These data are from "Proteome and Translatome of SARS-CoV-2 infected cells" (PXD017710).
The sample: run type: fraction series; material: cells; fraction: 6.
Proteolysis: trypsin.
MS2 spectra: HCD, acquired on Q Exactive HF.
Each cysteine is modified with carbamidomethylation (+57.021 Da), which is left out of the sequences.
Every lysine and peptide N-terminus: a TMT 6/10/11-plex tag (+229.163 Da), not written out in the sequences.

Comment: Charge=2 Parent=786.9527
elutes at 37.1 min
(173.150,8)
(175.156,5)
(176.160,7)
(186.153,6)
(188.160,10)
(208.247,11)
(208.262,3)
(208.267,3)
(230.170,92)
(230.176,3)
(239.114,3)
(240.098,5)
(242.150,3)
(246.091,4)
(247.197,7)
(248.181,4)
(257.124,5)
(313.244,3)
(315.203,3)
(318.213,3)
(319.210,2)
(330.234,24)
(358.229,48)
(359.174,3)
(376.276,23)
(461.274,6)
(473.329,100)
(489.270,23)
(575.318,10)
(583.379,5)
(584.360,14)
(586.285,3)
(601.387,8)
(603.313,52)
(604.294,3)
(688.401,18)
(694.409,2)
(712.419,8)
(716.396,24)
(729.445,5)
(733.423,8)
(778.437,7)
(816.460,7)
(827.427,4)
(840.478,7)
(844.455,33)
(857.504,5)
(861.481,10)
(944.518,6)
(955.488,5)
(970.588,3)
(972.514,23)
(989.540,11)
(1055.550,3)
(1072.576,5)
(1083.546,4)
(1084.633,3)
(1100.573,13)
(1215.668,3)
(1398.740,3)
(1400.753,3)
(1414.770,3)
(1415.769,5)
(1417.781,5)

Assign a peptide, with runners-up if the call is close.
QMNLQQQPK, 0.99

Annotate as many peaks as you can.
cleaved tag	230.170
LQ internal	242.150
MN internal	246.091
QQ internal	257.124
a1	330.234
b1	358.229
MNL internal	359.174
y1	376.276
a2	461.274
y2	473.329
b2	489.270
a3	575.318
y3-H2O	583.379
y3-NH3	584.360
b3-NH3	586.285
y3	601.387
b3	603.313
a4	688.401
y4-NH3	712.419
b4	716.396
y4	729.445
precursor-NH3^2+	778.437
a5	816.460
b5-NH3	827.427
y5-NH3	840.478
b5	844.455
y5	857.504
a6	944.518
b6-NH3	955.488
y6	970.588
b6	972.514
a7	1072.576
b7-NH3	1083.546
y7	1084.633
b7	1100.573
y8	1215.668